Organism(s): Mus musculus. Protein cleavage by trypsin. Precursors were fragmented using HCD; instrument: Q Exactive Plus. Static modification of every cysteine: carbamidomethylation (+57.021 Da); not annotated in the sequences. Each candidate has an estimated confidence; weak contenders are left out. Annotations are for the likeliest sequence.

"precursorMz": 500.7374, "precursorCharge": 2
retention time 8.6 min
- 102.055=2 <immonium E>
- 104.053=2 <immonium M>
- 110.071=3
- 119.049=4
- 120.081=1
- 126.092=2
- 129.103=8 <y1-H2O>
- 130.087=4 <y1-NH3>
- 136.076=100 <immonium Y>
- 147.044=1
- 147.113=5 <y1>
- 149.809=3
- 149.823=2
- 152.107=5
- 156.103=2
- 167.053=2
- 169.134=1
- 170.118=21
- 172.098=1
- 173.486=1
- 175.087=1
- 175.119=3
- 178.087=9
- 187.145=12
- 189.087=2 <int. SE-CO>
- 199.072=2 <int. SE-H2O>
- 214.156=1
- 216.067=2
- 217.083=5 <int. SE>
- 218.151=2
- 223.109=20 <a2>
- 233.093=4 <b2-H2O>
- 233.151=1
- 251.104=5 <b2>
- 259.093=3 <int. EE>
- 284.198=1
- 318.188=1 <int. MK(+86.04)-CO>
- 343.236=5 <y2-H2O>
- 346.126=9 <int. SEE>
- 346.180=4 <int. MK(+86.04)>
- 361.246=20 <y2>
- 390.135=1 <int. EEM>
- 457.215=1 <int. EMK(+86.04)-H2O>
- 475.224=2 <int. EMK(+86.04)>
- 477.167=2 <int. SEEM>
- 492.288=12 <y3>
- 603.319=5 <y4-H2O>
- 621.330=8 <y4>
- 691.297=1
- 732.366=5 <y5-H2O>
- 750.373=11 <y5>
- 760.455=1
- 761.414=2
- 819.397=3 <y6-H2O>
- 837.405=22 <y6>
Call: YSEEMK(+86.04)K - 0.90
PTMs: hydroxyisobutyrylation on K6 | Molecular formula: C43H69N9O16S | Calculated mass: 999.4583 Da | Precursor mass error: +1.9 ppm | Explained intensity: 76% | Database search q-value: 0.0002 | From protein: Transcriptional activator protein Pur-alpha (Pura, P42669) | Measured neutral mass: 999.460 Da | Order taken from the database: none